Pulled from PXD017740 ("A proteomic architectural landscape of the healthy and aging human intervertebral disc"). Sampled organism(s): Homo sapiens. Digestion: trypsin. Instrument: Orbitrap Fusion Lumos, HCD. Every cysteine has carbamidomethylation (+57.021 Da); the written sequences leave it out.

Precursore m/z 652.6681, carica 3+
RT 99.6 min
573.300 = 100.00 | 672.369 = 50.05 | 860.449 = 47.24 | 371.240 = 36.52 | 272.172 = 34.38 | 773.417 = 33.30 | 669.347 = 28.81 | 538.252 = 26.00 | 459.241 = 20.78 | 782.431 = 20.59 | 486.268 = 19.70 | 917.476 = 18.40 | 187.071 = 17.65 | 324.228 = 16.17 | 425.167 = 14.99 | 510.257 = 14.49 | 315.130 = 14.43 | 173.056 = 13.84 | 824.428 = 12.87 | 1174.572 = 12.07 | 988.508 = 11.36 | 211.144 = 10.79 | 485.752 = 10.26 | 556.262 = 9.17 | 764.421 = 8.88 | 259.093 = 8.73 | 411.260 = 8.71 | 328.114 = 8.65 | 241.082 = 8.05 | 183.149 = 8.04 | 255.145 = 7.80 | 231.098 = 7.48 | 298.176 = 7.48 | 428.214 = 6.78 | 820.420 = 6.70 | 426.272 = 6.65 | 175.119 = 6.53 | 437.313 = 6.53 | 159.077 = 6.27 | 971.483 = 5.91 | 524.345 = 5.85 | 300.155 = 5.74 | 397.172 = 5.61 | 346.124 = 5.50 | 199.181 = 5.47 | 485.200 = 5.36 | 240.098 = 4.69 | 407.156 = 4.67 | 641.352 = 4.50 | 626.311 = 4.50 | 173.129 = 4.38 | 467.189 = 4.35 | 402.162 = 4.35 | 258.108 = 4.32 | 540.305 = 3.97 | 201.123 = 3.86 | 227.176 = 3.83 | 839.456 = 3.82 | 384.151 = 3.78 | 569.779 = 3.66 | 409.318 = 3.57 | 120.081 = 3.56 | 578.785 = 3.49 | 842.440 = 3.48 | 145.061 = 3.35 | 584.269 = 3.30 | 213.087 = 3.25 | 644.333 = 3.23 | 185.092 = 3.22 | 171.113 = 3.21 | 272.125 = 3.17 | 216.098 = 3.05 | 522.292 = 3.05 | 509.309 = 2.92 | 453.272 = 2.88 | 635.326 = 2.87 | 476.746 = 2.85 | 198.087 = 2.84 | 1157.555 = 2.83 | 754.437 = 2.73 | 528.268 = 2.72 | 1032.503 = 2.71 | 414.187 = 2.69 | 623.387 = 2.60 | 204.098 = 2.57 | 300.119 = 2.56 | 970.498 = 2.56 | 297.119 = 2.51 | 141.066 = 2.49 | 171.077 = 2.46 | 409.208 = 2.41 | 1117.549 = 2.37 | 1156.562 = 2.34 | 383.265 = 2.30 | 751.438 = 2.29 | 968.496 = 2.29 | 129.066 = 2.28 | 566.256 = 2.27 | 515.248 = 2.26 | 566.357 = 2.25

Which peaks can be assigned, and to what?
| m/z | ion |
|---|---|
| 159.077 | internal GQ[Deamidated]-CO |
| 171.113 | internal IG |
| 173.129 | internal TV-CO |
| 175.119 | y1 |
| 183.149 | internal PL-CO |
| 185.092 | internal SP |
| 187.071 | internal GQ[Deamidated] |
| 198.087 | internal QS-H2O |
| 199.181 | internal LL-CO |
| 201.123 | internal TV |
| 211.144 | internal PL |
| 216.098 | internal QS |
| 227.176 | internal LL |
| 231.098 | a2 |
| 241.082 | b2-H2O |
| 255.145 | y2-NH3 |
| 258.108 | internal Q[Deamidated]Q |
| 259.093 | b2 |
| 272.172 | y2 |
| 298.176 | internal SPL |
| 300.155 | internal IGQ[Deamidated] |
| 315.130 | internal GQ[Deamidated]Q |
| 324.228 | internal PLL |
| 328.114 | b3-H2O |
| 346.124 | b3 |
| 371.240 | y3 |
| 402.162 | internal GQ[Deamidated]QS |
| 411.260 | internal SPLL |
| 425.167 | b4-H2O |
| 428.214 | internal IGQ[Deamidated]Q |
| 437.313 | internal PLLI |
| 485.752 | y9-H2O²⁺ |
| 486.268 | y4 |
| 528.268 | a5 |
| 538.252 | b5-H2O |
| 556.262 | b5 |
| 573.300 | y5 |
| 578.785 | y11-H2O²⁺ |
| 635.326 | y12-H2O²⁺ |
| 641.352 | a6 |
| 644.333 | y12²⁺ |
| 669.347 | b6 |
| 672.369 | y6 |
| 754.437 | a7 |
| 764.421 | b7-H2O |
| 773.417 | y7 |
| 782.431 | b7 |
| 839.456 | b8 |
| 842.440 | y8-H2O |
| 860.449 | y8 |
| 968.496 | b9 |
| 970.498 | y9-H2O |
| 971.483 | y9-NH3 |
| 988.508 | y9 |
| 1117.549 | y10 |
| 1156.562 | y11-H2O |
| 1157.555 | y11-NH3 |
| 1174.572 | y11 |

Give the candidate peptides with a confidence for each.
EESPLLIGQ[Deamidated]QSTVSDVPR
Probability: 0.99